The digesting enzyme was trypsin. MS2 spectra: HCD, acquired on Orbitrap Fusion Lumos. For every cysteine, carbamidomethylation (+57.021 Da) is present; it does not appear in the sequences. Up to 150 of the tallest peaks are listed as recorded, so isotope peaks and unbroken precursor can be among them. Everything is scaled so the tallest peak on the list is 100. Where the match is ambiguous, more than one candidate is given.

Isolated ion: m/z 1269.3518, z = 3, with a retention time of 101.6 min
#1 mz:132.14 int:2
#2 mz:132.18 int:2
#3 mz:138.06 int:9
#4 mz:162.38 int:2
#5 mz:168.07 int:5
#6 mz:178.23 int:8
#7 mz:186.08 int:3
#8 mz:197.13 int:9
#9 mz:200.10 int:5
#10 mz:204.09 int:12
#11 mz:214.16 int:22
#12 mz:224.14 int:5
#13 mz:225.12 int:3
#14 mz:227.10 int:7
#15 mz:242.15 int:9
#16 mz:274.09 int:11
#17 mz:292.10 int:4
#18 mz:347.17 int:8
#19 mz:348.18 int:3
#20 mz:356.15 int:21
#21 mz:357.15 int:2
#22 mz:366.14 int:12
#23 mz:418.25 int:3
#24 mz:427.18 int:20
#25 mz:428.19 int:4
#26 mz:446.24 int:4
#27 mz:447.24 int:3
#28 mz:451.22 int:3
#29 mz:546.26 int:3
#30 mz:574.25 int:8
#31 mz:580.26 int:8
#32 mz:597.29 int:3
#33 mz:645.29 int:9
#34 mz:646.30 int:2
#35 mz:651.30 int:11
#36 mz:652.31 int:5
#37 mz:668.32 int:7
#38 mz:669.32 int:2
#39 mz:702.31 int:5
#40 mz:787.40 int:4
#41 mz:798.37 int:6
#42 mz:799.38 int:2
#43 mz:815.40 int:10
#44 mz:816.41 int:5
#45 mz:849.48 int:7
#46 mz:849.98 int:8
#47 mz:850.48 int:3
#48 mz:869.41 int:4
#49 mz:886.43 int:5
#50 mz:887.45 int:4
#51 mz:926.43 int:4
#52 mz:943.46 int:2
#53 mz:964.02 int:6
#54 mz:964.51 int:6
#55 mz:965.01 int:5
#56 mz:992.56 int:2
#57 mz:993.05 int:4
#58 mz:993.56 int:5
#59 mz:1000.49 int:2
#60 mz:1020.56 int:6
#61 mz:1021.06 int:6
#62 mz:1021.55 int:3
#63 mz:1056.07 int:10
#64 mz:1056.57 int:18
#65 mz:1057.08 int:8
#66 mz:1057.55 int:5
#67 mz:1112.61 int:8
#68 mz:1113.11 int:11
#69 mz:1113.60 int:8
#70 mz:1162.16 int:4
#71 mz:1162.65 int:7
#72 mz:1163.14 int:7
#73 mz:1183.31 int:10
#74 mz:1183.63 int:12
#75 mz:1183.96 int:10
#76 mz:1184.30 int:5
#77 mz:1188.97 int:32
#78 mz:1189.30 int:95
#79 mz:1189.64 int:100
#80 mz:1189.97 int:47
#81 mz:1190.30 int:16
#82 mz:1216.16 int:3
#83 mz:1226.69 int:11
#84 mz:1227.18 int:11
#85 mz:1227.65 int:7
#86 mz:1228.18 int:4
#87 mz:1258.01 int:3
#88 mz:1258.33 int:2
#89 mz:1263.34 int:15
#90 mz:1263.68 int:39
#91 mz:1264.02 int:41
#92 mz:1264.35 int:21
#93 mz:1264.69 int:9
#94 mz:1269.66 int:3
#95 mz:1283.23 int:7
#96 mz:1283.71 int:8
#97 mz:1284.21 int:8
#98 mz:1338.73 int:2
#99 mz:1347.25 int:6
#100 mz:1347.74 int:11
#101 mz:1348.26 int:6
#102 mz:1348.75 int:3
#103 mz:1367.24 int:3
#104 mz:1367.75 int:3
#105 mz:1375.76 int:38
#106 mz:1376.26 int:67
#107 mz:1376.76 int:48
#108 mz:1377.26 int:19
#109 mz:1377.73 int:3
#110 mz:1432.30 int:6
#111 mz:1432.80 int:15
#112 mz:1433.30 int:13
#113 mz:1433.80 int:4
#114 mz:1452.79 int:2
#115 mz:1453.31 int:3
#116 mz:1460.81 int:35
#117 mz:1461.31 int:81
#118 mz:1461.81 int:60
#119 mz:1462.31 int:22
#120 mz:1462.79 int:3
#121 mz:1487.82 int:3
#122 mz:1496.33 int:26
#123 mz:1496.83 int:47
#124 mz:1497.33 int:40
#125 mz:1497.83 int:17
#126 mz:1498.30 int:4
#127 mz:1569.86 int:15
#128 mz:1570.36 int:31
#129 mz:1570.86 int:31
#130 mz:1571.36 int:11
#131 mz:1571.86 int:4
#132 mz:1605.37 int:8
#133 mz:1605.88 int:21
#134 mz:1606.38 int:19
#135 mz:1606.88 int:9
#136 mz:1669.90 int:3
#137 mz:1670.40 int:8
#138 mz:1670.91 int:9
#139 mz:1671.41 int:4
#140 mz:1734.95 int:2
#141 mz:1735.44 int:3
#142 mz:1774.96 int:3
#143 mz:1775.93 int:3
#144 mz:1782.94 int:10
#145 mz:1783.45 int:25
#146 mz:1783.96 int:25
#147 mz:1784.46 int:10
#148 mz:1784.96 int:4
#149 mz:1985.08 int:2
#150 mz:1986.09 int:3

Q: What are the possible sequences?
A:
1) QLPEEAFAGLGQLEVLALNDNQLQELRPGGFLGLR, 99%

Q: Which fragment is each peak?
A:
ion	m/z
a2	214.16
b2-H2O	224.14
b2-NH3	225.12
b2	242.15
int(AFAG)	347.17
int(AFAG)+i	348.18
int(PEE)	356.15
int(PEE)+i	357.15
int(PEEA)	427.18
int(PEEA)+i	428.19
b4-NH3	451.22
int(PEEAF)	574.25
b5-NH3	580.26
b5	597.29
int(PEEAFA)	645.29
b6-NH3	651.30
b6-NH3+i	652.31
b6	668.32
b6+i	669.32
a7	787.40
b7-NH3	798.37
b7-NH3+i	799.38
b7	815.40
y15^2	849.48
y15^2+i	849.98
y15^2+2i	850.48
b8-NH3	869.41
b8	886.43
b9-NH3	926.43
b9	943.46
y17^2	964.02
y18^2	1020.56
y18^2+i	1021.06
y19^2	1056.07
y19^2+i	1056.57
y19^2+2i	1057.08
y20^2	1112.61
y20^2+i	1113.11
y21^2	1162.16
y33^3	1188.97
y33^3+i	1189.30
y33^3+2i	1189.64
y33^3+3i	1189.97
y22^2	1226.69
prec-H2O^3	1263.34
prec-NH3^3	1263.68
prec-NH3^3+i	1264.02
prec-NH3^3+2i	1264.35
prec-NH3^3+3i	1264.69
y23^2	1283.23
y24-NH3^2	1338.73
y24^2	1347.25
y25-NH3^2	1367.24
y25-NH3^2+i	1367.75
y25^2	1375.76
y25^2+i	1376.26
y25^2+2i	1376.76
y25^2+3i	1377.26
y26^2	1432.30
y26^2+i	1432.80
y26^2+2i	1433.30
y26^2+3i	1433.80
y27^2	1460.81
y27^2+i	1461.31
y27^2+2i	1461.81
y27^2+3i	1462.31
y28-NH3^2	1487.82
y28^2	1496.33
y28^2+i	1496.83
y28^2+2i	1497.33
y28^2+3i	1497.83
y29^2	1569.86
y29^2+i	1570.36
y29^2+2i	1570.86
y29^2+3i	1571.36
y30^2	1605.37
y30^2+i	1605.88
y30^2+2i	1606.38
y30^2+3i	1606.88
y31^2	1669.90
y31^2+i	1670.40
y31^2+2i	1670.91
y31^2+3i	1671.41
y33^2	1782.94
y33^2+i	1783.45
y33^2+2i	1783.96
y33^2+3i	1784.46